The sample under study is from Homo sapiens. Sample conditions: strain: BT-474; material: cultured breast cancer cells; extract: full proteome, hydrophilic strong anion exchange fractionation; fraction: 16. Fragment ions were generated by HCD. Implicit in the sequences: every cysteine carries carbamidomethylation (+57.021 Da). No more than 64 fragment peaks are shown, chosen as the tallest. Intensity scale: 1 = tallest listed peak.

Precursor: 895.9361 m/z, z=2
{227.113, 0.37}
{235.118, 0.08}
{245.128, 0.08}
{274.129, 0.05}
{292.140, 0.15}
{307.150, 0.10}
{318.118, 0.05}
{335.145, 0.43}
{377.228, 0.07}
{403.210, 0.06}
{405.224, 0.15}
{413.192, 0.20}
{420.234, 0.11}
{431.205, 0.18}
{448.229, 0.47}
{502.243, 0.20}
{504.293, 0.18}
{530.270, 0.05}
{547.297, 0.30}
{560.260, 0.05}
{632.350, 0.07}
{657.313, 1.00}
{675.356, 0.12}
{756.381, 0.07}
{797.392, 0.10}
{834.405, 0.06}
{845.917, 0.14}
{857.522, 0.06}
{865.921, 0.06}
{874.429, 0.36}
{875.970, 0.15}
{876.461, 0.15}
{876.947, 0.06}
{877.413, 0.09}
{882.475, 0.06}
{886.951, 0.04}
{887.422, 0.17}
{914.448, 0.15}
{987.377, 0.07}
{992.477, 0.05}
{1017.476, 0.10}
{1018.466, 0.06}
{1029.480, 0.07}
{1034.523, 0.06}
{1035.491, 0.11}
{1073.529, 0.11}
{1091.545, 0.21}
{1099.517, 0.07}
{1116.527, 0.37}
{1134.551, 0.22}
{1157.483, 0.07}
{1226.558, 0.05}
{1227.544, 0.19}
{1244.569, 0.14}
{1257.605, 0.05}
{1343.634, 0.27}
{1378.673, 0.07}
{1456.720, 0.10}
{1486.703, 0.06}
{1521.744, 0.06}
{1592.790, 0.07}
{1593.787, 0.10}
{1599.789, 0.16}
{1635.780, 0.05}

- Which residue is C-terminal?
  Histidine (H)

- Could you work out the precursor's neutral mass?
  Result 1789.858 Da; calc: (m/z − 1.00728) × 2.

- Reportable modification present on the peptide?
  Yes. Reportable: carbamylation on the N-terminus.

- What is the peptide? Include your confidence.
  (carb)-GPHLVQSDGTVPFWAH, 0.99

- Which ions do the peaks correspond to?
  227.113 y2 | 235.118 internal-PH | 245.128 internal-PF | 307.150 a3 | 335.145 b3 | 413.192 y3 | 420.234 a4 | 431.205 internal-PFW | 448.229 b4 | 502.243 internal-PFWA | 547.297 b5 | 560.260 y4 | 657.313 y5 | 675.356 b6 | 756.381 y6 | 797.392 y14++ | 845.917 y15++ | 877.413 b8 | 887.422 precursor-NH3++ | 914.448 y8 | 1017.476 b10-H2O | 1018.466 b10-NH3 | 1029.480 y9 | 1035.491 b10 | 1134.551 b11 | 1226.558 y11-H2O | 1227.544 y11-NH3 | 1244.569 y11 | 1343.634 y12 | 1378.673 b13 | 1456.720 y13 | 1593.787 y14 | 1635.780 b15

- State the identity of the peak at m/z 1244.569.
  The ion at m/z 1244.569 is y11, corresponding to the last 11 residues (QSDGTVPFWAH), charge 1+.

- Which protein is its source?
  Protein ERGIC-53 (LMAN1, P49257), residues 54 to 69.